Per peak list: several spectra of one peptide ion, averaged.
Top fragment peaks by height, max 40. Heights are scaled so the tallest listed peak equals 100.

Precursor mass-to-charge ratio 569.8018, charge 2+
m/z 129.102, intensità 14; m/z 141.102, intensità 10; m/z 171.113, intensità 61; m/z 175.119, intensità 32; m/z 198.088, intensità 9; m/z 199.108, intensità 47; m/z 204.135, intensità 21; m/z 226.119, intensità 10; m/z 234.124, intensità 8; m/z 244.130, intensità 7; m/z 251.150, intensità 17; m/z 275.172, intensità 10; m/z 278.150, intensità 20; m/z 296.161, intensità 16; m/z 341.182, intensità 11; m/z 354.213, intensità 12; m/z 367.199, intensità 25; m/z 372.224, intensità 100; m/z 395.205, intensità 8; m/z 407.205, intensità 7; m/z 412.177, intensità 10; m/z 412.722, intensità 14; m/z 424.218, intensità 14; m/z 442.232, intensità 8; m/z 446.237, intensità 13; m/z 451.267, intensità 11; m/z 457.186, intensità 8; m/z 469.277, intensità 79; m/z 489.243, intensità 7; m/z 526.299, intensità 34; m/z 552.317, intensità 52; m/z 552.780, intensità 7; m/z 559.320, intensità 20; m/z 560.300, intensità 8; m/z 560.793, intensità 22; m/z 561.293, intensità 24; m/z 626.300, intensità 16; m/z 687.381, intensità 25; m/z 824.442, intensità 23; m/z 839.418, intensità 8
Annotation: 175.119 (y1 +R); 446.237 (y4 +AAE); 559.320 (y5 +I); 687.381 (y6 +Q); 824.442 (y7 +H); 412.722 (y7²⁺); 198.088 (b2-H2O); 560.793 (parent-H2O²⁺); 561.293 (parent-NH3²⁺)
Candidate sequences:
  QSVHQIAAER (0.99)
PTMs: none
Share of listed intensity explained: 22%
Taxon: Escherichia coli

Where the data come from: The sample originates from Escherichia coli. Peptide fragmentation: HCD.